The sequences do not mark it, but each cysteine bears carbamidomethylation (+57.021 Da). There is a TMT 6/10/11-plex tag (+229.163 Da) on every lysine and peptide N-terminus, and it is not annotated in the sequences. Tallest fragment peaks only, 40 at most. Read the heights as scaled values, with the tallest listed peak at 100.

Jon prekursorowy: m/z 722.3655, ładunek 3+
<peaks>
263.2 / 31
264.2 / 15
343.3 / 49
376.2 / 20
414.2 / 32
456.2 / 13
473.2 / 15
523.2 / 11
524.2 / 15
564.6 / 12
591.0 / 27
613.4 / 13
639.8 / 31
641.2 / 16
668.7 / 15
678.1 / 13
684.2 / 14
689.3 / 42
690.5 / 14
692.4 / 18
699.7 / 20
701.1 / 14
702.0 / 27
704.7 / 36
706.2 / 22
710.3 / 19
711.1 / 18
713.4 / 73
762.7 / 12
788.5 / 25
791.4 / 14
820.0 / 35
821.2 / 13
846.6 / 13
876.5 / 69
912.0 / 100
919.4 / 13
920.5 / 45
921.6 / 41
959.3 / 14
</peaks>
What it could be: {"NAQTDAN(+0.98)GEFVFGGLAPAR": 0.65, "N(+0.98)AQTDANGEFVFGGLAPAR": 0.10, "NAQ(+0.98)TDANGEFVFGGLAPAR": 0.05}
From protein: Nodal modulator 3 (PAPYR_3891, A0ABQ8UQM5)
Protein positions: 865-883
Taxon: Paratrimastix pyriformis
Precursor neutral mass: 2164.075 Da
Marked peaks for the leading candidate: y3 343.3; y4 414.2; b10(2+) 639.8; y7 641.2; y13(2+) 668.7; b11(2+) 689.3; y8 788.5; b13(2+) 791.4; b14(2+) 820.0

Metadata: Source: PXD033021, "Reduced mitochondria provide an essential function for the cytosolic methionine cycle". Sample origin: Paratrimastix pyriformis. Recorded for this sample: material: cells; tmt channels: differential centrifugation subcellular fractions (LOPIT). Enzymatic digestion was performed using trypsin. The instrument was Orbitrap Fusion, and the fragmentation method was CID. Low-resolution MS/MS; allow 0.5 m/z on fragment masses.